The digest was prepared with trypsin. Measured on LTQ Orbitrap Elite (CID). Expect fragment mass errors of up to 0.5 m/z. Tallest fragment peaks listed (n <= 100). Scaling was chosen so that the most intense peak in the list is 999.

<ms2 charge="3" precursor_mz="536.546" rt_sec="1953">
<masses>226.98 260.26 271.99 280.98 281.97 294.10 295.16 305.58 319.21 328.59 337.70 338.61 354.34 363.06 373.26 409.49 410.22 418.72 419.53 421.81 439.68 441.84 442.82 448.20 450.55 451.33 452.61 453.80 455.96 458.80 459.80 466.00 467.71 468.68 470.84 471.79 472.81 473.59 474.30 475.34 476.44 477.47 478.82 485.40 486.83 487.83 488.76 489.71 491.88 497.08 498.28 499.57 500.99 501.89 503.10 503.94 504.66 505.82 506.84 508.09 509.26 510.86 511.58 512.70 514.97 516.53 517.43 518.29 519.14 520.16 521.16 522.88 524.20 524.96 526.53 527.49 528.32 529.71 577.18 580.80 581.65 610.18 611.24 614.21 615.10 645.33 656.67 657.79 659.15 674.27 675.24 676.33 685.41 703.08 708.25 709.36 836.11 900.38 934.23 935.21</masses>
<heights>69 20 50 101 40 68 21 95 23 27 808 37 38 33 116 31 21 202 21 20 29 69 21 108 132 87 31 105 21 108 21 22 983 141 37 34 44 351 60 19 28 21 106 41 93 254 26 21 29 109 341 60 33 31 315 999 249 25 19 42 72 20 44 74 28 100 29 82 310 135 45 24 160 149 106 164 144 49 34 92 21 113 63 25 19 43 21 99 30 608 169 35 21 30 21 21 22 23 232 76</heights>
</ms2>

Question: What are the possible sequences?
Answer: RHSC(cam)S(ph)PEPEEGSR (0.90); or RHS(ph)C(cam)SPEPEEGSR (0.05)
Same sequence; the site is what is uncertain.

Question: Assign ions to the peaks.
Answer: {"294.10": "b2", "305.58": "b5-H3PO4++", "319.21": "y3", "337.70": "y6++", "418.72": "b7-H3PO4++", "448.20": "y4", "450.55": "y8++", "458.80": "b7-H2O++", "467.71": "b7++", "503.94": "p-H3PO4+++", "516.53": "b8++", "524.20": "b4-NH3", "577.18": "y5", "580.80": "b9++", "610.18": "b5-H3PO4", "657.79": "y11++", "674.27": "y6", "675.24": "y6 13C", "900.38": "y8", "934.23": "b7", "935.21": "b7 13C"}

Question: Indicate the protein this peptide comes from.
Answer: Cullin-9 (Cul9, Q80TT8), residues 590 to 602.